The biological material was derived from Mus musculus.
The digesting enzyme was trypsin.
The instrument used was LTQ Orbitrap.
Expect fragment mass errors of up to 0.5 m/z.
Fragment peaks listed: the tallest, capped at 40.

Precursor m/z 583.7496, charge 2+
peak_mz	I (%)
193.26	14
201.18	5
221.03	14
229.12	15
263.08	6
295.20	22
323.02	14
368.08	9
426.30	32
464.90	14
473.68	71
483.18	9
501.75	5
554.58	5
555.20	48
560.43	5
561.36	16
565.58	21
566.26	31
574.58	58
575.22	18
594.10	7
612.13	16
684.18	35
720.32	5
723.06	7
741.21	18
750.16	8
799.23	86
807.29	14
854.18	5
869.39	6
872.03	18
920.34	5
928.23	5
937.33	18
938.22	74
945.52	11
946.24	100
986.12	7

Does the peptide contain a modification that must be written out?
Yes, the following: a heavy SILAC label on R9.

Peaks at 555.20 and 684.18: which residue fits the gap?
The residue mass of glutamate (E) is 129.04, which matches the gap of 128.98.

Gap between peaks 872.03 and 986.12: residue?
The separation is 114.09, consistent with asparagine (N) at residue mass 114.04.

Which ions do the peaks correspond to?
295.20: y2 | 426.30: y3 | 555.20: y4 | 684.18: y5 | 799.23: y6 | 946.24: y7 | 473.68: y7^2 | 221.03: b2 | 368.08: b3 | 483.18: b4 | 612.13: b5 | 741.21: b6 | 872.03: b7 | 986.12: b8 | 928.23: y7-H2O | 594.10: b5-H2O | 723.06: b6-H2O | 854.18: b7-H2O | 193.26: a2 | 574.58: precursor-H2O^2

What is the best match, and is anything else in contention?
{"GYFDEEMNR(+6)": "99%"}

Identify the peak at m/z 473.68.
m/z 473.68 is identified as y7^2, representing the last 7 residues (FDEEMNR), charge 2+.

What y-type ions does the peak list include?
y2, y3, y4, y5, y6 and y7.